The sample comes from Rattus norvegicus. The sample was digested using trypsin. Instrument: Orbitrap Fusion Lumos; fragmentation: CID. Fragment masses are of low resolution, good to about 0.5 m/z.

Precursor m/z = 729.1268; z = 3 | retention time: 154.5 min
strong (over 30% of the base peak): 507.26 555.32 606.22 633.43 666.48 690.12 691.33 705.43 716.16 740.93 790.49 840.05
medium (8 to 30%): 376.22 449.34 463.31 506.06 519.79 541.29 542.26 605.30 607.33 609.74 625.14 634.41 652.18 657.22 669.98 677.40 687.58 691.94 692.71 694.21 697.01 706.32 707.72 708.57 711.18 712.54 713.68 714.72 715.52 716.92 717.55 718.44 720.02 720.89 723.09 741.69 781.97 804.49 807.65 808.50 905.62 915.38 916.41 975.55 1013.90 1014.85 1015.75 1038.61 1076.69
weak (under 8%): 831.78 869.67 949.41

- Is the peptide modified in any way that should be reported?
  Yes. Present: a TMT 6/10/11-plex tag on the N-terminus, a TMT 6/10/11-plex tag on K1 and a TMT 6/10/11-plex tag on K15.

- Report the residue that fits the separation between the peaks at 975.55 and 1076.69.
  A difference of 101.14 is observed; it matches threonine (T), residue mass 101.05.

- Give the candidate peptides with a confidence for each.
  (+229.16)-K(+229.16)LGPALATGNVVVMK(+229.16) 0.99

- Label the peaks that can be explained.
  376.22 = y_1 | 463.31 = b_5++ | 507.26 = y_2 | 519.79 = b_6++ | 555.32 = b_7++ | 606.22 = y_3 or b_8++ | 666.48 = y_11++ | 691.33 = b_10++ | 705.43 = y_4 | 706.32 = y_4 iso1 | 740.93 = b_11++ | 790.49 = b_12++ | 804.49 = y_5 | 840.05 = b_13++ | 905.62 = b_14++ | 975.55 = y_7 | 1038.61 = b_6 | 1076.69 = y_8

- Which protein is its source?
  Aldehyde dehydrogenase, mitochondrial (Aldh2, P11884), residues 197 to 211.

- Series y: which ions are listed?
  y1, y2, y4, y5, y7, y8 and y11.

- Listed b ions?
  b5, b6, b7, b10, b11, b12, b13 and b14.